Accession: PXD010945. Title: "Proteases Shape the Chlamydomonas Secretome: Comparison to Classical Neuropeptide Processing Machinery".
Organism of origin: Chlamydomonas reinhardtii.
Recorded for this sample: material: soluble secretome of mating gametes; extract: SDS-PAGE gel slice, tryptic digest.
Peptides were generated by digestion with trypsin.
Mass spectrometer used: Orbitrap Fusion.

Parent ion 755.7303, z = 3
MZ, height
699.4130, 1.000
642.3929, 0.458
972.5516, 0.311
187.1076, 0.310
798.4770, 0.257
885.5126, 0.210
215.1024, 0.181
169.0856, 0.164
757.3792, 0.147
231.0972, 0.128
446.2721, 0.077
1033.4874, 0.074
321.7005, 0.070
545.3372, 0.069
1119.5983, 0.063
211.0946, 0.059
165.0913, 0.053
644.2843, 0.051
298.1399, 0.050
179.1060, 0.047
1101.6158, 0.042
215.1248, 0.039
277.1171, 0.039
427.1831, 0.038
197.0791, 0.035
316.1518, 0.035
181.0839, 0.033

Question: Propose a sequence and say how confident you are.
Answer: DVTEAQLFELFSSVGPVASIR [firm]

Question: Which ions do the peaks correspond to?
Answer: y4 = 446.2721, y5 +V = 545.3372, y6 +P = 642.3929, y6++ = 321.7005, y7 +G = 699.4130, y8 +V = 798.4770, y9 +S = 885.5126, y10 +S = 972.5516, y11 +F = 1119.5983, b2 +DV = 215.1024, b3 +T = 316.1518, b6 +EAQ = 644.2843, b7 +L = 757.3792, b9 +FE = 1033.4874, y4-NH3++ = 215.1248, y11-H2O = 1101.6158, b3-H2O = 298.1399, b4-H2O = 427.1831, a2 = 187.1076, internal TE = 231.0972, internal FE = 277.1171

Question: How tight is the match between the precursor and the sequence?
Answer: Since the calculated m/z is 755.7302, the error works out to +0.1 ppm.